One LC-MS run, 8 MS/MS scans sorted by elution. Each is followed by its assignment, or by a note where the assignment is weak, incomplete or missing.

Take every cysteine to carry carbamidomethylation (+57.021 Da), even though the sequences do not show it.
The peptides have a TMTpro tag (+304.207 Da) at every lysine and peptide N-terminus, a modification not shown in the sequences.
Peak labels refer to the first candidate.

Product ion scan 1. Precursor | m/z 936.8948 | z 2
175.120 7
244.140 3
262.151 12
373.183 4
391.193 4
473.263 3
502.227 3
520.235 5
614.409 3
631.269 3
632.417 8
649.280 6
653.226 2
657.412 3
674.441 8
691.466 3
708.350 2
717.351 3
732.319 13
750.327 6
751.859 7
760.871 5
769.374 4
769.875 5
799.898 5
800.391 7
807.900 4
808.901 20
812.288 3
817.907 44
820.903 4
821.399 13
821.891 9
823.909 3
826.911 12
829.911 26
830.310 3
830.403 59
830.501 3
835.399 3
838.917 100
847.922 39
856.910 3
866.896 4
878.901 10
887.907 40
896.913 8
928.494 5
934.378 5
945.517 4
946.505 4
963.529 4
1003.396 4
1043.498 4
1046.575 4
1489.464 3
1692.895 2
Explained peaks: 175.120 is y1+; 262.151 is y2+; 391.193 is y3+; 520.235 is y4+; 649.280 is y5+; 674.441 is b3+; 1043.498 is b6+; 244.140 is y2-H2O+; 373.183 is y3-H2O+; 502.227 is y4-H2O+; 631.269 is y5-H2O+; 732.319 is y6-H3PO4+; 812.288 is y6-H2O+; 934.378 is y8-H3PO4+; 657.412 is b3-NH3+; 830.501 is b5-H3PO4+; 945.517 is b6-H3PO4+; 473.263 is b6-H3PO4++; 887.907 is p-H3PO4++
Ranking:
1) GRRS[+79.9663]SDT[+79.9663]EEESR [highly likely, 90%]
2) GRRSS[+79.9663]DT[+79.9663]EEESR [less likely, 5%]
The site of the modification is ambiguous.
Error: +0.7 ppm
Share of listed intensity explained: 23%
Neutral mass: 1871.775 Da

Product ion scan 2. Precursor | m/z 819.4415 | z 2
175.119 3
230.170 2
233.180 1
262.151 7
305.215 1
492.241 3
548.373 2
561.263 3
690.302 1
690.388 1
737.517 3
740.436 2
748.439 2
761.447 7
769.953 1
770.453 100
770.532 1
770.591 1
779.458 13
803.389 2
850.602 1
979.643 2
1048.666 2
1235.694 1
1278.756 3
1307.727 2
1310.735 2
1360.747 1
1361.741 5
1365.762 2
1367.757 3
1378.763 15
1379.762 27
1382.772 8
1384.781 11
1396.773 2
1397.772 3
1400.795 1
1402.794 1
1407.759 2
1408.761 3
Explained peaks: 175.119 is y1+; 262.151 is y2+; 492.241 is y4+; 737.517 is b1+; 850.602 is b2+; 979.643 is b3+; 561.263 is y5-H3PO4+; 690.302 is y6-H3PO4+; 803.389 is y7-H3PO4+; 1048.666 is b4-H3PO4+; 1278.756 is b6-H3PO4+; 770.453 is p-H3PO4++; 305.215 is whole tag
Ranking:
1) KLES[+79.9663]TESR [almost certain, 98%]
Error: +0.1 ppm
Share of listed intensity explained: 52%
Neutral mass: 1636.868 Da

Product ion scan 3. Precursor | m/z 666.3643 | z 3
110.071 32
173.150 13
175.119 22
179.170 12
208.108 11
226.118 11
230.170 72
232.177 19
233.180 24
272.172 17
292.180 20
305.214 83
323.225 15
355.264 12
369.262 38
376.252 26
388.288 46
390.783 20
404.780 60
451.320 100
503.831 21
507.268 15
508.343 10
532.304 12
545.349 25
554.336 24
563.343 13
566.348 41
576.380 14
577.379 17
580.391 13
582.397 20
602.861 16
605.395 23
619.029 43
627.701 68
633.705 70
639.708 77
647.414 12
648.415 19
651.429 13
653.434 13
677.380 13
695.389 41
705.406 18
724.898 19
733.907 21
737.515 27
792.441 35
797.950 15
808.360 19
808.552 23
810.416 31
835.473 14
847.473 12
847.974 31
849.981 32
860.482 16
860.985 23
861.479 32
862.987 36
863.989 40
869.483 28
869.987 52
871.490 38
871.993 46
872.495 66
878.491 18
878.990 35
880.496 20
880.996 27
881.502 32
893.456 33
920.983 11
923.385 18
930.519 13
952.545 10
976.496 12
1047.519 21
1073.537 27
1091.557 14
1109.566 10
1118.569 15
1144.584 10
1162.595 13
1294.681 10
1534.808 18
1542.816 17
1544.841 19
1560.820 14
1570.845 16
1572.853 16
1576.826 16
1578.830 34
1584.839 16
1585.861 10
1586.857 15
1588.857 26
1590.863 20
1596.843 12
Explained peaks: 451.320 is y1+; 566.348 is y2+; 695.389 is y3+; 810.416 is y4+; 737.515 is b1+; 369.262 is b1++; 808.552 is b2+; 404.780 is b2++; 503.831 is b4++; 677.380 is y3-H2O+; 893.456 is y5-H3PO4+; 1091.557 is y7-H3PO4+; 1162.595 is y8-H3PO4+; 545.349 is b5-H3PO4++; 602.861 is b6-H3PO4++; 724.898 is b8-H3PO4++; 633.705 is p-H3PO4+++; 305.214 is whole tag
Ranking:
1) KAPTT[+79.9663]DEDK [almost certain, 98%]
Error: +0.5 ppm
Share of listed intensity explained: 26%
Neutral mass: 1996.071 Da

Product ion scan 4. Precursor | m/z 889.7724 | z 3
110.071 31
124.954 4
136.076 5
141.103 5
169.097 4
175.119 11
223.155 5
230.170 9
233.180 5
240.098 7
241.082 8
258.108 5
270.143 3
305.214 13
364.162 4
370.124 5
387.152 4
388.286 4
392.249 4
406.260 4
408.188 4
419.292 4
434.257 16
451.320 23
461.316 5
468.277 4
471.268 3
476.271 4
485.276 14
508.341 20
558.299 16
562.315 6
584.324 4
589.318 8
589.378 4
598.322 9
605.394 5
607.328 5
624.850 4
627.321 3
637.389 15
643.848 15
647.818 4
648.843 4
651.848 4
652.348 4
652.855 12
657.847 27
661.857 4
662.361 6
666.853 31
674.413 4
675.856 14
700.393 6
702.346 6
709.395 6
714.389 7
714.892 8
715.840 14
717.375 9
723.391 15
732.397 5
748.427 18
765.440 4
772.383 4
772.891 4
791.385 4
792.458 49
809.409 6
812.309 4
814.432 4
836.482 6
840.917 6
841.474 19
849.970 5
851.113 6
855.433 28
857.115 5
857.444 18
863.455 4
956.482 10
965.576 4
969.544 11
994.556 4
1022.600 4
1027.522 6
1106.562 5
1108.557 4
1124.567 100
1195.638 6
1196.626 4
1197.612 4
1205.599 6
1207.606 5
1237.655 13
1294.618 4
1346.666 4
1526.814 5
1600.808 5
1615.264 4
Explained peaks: 175.119 is y1+; 471.268 is y4+; 558.299 is y5+; 855.433 is y8+; 956.482 is y9+; 1027.522 is y10+; 1124.567 is y11+; 1237.655 is y12+; 1600.808 is y15+; 461.316 is b1+; 715.840 is b10++; 772.383 is b11++; 1106.562 is y11-H2O+; 969.544 is b7-H3PO4+; 485.276 is b7-H3PO4++; 1195.638 is b9-H3PO4+; 598.322 is b9-H3PO4++; 666.853 is b10-H3PO4++; 723.391 is b11-H3PO4++; 857.115 is p-H3PO4+++; 270.143 is internal PAT; 364.162 is internal PEH; 110.071 is imm H; 305.214 is whole tag; 772.891 is b11++ isotope
Ranking:
1) RPASPSS[+79.9663]PEHLPATPAESPAQR [about even, 50%]
2) RPAS[+79.9663]PSSPEHLPATPAESPAQR [less likely, 30%]
3) RPASPS[+79.9663]SPEHLPATPAESPAQR [less likely, 10%]
The site of the modification is ambiguous.
Neutral mass: 2666.295 Da

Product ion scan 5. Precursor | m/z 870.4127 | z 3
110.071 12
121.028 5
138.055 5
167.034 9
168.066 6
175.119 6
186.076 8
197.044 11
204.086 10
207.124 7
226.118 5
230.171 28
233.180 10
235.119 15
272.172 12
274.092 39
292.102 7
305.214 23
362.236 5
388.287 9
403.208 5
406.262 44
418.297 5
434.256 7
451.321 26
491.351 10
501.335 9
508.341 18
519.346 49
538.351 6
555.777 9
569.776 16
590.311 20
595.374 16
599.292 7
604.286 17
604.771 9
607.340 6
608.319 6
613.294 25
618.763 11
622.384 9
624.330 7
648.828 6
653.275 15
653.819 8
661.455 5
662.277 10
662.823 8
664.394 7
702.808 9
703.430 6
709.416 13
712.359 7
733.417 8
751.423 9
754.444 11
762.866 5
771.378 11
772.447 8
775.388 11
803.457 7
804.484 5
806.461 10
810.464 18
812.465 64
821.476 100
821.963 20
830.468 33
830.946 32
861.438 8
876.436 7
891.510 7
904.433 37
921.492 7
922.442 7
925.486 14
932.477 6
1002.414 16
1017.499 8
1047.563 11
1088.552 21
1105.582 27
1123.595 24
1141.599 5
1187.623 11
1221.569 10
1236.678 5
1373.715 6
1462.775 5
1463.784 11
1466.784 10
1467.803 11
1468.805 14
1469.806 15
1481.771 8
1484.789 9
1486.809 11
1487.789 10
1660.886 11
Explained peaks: 451.321 is y1+; 508.341 is y2+; 622.384 is y3+; 709.416 is y4+; 810.464 is y5+; 925.486 is y6+; 1088.552 is y7+; 1187.623 is y8+; 1373.715 is y10+; 1002.414 is b6+; 618.763 is b8++; 662.277 is b9++; 590.311 is b3-H3PO4+; 775.388 is b5-H3PO4+; 904.433 is b6-H3PO4+; 569.776 is b8-H3PO4++; 613.294 is b9-H3PO4++; 653.275 is b9-H2O++; 662.823 is b10-H3PO4++; 702.808 is b10-H2O++; 712.359 is b11-H3PO4++; 110.071 is imm H; 305.214 is whole tag
Ranking:
1) S[+79.9663]TDGQEPHSVVYDTSNGK [about even, 55%]
2) ST[+79.9663]DGQEPHSVVYDTSNGK [less likely, 35%]
The site of the modification is ambiguous.
Neutral mass: 2608.216 Da

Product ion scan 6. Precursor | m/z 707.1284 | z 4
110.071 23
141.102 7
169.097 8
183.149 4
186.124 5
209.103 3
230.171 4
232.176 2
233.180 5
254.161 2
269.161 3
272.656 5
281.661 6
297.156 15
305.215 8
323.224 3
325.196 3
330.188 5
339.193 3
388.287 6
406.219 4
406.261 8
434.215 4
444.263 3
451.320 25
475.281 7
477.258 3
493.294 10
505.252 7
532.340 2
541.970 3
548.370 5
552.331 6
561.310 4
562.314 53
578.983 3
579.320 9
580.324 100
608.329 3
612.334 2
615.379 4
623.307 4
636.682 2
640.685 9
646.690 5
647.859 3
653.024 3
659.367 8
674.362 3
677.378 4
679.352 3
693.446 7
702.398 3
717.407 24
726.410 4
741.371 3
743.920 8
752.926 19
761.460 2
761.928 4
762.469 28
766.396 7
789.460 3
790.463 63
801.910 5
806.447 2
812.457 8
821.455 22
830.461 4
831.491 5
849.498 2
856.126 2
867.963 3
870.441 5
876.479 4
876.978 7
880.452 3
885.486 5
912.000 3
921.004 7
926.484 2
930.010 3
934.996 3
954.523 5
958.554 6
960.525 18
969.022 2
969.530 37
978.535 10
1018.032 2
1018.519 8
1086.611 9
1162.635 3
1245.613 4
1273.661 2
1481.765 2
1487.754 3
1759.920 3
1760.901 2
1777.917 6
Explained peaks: 451.320 is y1+; 693.446 is y3+; 1018.519 is y6+; 766.396 is y10++; 801.910 is y11++; 870.441 is y12++; 623.307 is y13+++; 679.352 is y15+++; 406.261 is b1+; 493.294 is b2+; 580.324 is b3+; 677.378 is b4+; 790.463 is b5+; 958.554 is b7+; 1086.611 is b8+; 612.334 is b9++; 647.859 is b10++; 762.469 is y4-H3PO4+; 849.498 is y5-H3PO4+; 717.407 is y10-H3PO4++; 752.926 is y11-H3PO4++; 821.455 is y12-H3PO4++; 885.486 is y13-H3PO4++; 921.004 is y14-H3PO4++; 969.530 is y15-H3PO4++; 475.281 is b2-H2O+; 562.314 is b3-H2O+; 659.367 is b4-H2O+; 1018.032 is b17-H3PO4++; 552.331 is a3+; 141.102 is internal PA-CO; 169.097 is internal PA; 209.103 is internal HA; 254.161 is internal PR; 297.156 is internal PAQ; 325.196 is internal APR; 434.215 is internal PAQH; 505.252 is internal PAQHA; 110.071 is imm H; 305.215 is whole tag
Ranking:
1) TSSPIPAQHAPRPYASS[+79.9663]LEK [highly likely, 90%]
2) TSSPIPAQHAPRPYAS[+79.9663]SLEK [less likely, 10%]
The site of the modification is ambiguous.
Error: +2.7 ppm
Share of listed intensity explained: 69%
Neutral mass: 2824.484 Da

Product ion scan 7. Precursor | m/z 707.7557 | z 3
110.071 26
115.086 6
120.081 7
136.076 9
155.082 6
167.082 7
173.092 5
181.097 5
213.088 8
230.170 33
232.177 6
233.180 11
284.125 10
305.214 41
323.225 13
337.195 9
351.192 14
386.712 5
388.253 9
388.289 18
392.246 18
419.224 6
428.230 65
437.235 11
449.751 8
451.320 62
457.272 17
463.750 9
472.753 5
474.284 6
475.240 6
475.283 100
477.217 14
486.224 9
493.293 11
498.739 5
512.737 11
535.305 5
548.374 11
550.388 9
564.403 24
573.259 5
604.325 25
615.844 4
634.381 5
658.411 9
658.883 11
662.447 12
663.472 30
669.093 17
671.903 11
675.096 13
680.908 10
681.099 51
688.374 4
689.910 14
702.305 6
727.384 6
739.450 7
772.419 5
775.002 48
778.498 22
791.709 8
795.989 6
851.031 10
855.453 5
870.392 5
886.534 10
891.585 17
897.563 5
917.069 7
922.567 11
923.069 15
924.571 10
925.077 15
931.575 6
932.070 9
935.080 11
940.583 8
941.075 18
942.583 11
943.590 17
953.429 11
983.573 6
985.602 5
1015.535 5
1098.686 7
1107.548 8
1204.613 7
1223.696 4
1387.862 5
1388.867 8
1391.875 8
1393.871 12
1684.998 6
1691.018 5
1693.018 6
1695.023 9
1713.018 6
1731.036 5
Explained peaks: 451.320 is y1+; 564.403 is y2+; 663.472 is y3+; 778.498 is y4+; 891.585 is y5+; 662.447 is y6++; 775.002 is y8++; 392.246 is b1+; 573.259 is b2+; 615.844 is b5++; 475.283 is b2-H3PO4+; 680.908 is b7-H3PO4++; 675.096 is p-H3PO4+++; 886.534 is internal PQKLD; 985.602 is internal PQKLDV; 305.214 is whole tag
Ranking:
1) ST[+79.9663]PQKLDVIK [almost certain, 99%]
Error: +1.2 ppm
Share of listed intensity explained: 32%
Neutral mass: 2120.245 Da

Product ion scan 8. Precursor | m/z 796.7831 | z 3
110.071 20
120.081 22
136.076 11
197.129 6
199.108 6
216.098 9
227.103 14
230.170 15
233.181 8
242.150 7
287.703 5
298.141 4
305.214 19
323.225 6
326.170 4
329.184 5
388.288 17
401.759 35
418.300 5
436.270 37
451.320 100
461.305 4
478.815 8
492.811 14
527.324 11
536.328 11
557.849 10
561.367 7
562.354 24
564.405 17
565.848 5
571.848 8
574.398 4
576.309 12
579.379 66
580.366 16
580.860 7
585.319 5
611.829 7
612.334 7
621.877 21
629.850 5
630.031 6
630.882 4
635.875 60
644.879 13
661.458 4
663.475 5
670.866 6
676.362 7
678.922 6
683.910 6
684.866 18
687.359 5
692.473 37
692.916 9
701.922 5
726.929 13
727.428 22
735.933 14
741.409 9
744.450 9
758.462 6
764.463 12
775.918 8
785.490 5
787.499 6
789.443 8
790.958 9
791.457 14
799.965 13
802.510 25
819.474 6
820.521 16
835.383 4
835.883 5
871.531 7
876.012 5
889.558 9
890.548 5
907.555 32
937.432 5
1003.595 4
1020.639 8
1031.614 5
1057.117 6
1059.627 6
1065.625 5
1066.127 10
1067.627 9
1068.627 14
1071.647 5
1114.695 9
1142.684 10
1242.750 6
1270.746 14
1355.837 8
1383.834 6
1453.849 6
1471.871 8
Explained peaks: 451.320 is y1+; 579.379 is y2+; 820.521 is y4+; 907.555 is y5+; 1020.639 is y6+; 418.300 is b1+; 574.398 is b2+; 287.703 is b2++; 802.510 is b4+; 401.759 is b4++; 585.319 is b7++; 684.866 is b9++; 741.409 is b10++; 561.367 is y2-H2O+; 562.354 is y2-NH3+; 565.848 is y7-H2O++; 644.879 is y9-H2O++; 701.922 is y10-NH3++; 785.490 is b4-NH3+; 871.531 is b5-H3PO4+; 436.270 is b5-H3PO4++; 492.811 is b6-H3PO4++; 1071.647 is b7-H3PO4+; 536.328 is b7-H3PO4++; 576.309 is b7-H2O++; 1142.684 is b8-H3PO4+; 571.848 is b8-H3PO4++; 611.829 is b8-H2O++; 1270.746 is b9-H3PO4+; 635.875 is b9-H3PO4++; 1383.834 is b10-H3PO4+; 735.933 is b11-H3PO4++; 775.918 is b11-H2O++; 799.965 is b12-H3PO4++; 216.098 is internal SQ; 242.150 is internal QL; 329.184 is internal QLS; 305.214 is whole tag; 612.334 is b8-H2O++ isotope
Ranking:
1) IRIDS[+79.9663]LSAQLSQLQK [highly likely, 90%]
Error: -6.7 ppm
Share of listed intensity explained: 54%
Neutral mass: 2387.327 Da

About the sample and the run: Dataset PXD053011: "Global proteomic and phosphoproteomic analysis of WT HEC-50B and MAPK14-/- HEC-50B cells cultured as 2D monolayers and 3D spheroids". The analysed material came from Homo sapiens. Recorded for this sample: strain: HEC-50B; material: cells; time: 12 days culture; extract: phosphopeptides (Fe-NTA enrichment); mixed conditions: wild type and MAPK14 knockout, 2D monolayer and 3D spheroid; fraction: 1. Digestion was done with trypsin. For these measurements the instrument was Orbitrap Exploris 480 and fragmentation was done by HCD.